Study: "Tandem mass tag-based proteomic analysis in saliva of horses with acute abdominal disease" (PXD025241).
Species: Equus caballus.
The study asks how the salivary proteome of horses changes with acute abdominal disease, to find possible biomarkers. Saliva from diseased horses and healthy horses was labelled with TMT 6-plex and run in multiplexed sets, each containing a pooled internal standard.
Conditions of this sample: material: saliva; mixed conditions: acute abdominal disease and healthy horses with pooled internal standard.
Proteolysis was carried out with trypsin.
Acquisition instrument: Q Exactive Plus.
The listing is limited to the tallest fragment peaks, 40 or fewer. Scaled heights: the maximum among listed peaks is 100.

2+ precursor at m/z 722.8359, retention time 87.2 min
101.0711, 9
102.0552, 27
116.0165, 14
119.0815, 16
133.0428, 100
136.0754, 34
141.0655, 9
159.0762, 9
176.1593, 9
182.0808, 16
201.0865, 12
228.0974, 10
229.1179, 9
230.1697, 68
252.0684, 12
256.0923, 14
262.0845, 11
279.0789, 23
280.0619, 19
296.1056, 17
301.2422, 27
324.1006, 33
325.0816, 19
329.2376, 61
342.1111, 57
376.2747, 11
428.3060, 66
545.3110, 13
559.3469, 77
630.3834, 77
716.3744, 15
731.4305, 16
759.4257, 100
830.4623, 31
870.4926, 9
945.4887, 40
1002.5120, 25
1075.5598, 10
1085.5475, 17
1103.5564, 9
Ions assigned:
m/z 182.0808: y1 +Y
m/z 342.1111: y2 +C(+57.02)
m/z 329.2376: b1 +(+229.16)-V
m/z 428.3060: b2 +V
m/z 559.3469: b3 +M
m/z 630.3834: b4 +A
m/z 759.4257: b5 +E
m/z 830.4623: b6 +A
m/z 945.4887: b7 +D
m/z 1002.5120: b8 +G
m/z 1103.5564: b9 +T
m/z 324.1006: y2-H2O
m/z 1085.5475: b9-H2O
m/z 301.2422: a1
m/z 731.4305: a5
m/z 1075.5598: a9
m/z 141.0655: internal-GT-H2O
m/z 159.0762: internal-GT
m/z 201.0865: internal-AE
m/z 262.0845: internal-TC(+57.02)
m/z 102.0552: imm. E
m/z 133.0428: imm. C(cam)
m/z 136.0754: imm. Y
m/z 230.1697: tag ion
Top hit: (+229.16)-VVMAEADGTC(+57.02)Y
Certainty: confident
PTMs: a TMT 6/10/11-plex tag on the N-terminus and carbamidomethylation on C10
Monoisotopic mass: 1443.6577 Da
Cleavages seen: 10 of 10
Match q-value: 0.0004
Neutral mass: 1443.657 Da
Stretches of unproven order: none